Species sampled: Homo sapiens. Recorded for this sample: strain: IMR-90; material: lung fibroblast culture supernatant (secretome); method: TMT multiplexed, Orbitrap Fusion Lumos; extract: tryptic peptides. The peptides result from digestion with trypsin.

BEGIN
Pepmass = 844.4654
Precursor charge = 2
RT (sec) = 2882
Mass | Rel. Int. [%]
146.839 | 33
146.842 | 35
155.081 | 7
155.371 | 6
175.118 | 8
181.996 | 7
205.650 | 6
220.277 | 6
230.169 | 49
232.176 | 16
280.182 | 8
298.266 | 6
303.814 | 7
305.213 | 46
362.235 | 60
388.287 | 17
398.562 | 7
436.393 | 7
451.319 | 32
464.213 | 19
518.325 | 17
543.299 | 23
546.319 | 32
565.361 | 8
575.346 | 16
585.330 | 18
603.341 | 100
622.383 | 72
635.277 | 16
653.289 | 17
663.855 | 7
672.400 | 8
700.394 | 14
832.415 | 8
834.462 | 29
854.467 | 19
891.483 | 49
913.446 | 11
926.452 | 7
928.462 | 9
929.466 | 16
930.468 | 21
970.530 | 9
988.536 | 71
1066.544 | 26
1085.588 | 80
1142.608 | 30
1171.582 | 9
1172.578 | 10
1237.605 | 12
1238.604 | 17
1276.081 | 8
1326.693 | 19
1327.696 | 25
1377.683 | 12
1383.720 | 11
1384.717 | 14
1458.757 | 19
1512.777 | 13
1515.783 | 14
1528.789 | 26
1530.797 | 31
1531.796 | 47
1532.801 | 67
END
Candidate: [+304.2071]-GPSGPPGPDGNK[+304.2071] (99%)
Modified residues: a TMTpro tag on the N-terminus and a TMTpro tag on K12
Molecular formula: C61[13C]14H120N16[15N]4O23
Source protein: Collagen alpha-2(I) chain (COL1A2, P08123)
Measured neutral mass: 1686.916 Da
Assigned peaks:
155.081: GP internal
305.213: cleaved tag
362.235: b1
451.319: y1
464.213: PPGPD internal
518.325: a3
543.299: y8++
546.319: b3
565.361: y2
575.346: a4
585.330: b4-H2O
603.341: b4
622.383: y3
663.855: y11++
672.400: a5
700.394: b5
834.462: y5
854.467: b7
891.483: y6
970.530: y7-H2O
988.536: y7
1066.544: b9
1085.588: y8
1142.608: y9
1237.605: b11
1238.604: b11 iso1
1326.693: y11
1327.696: y11 iso1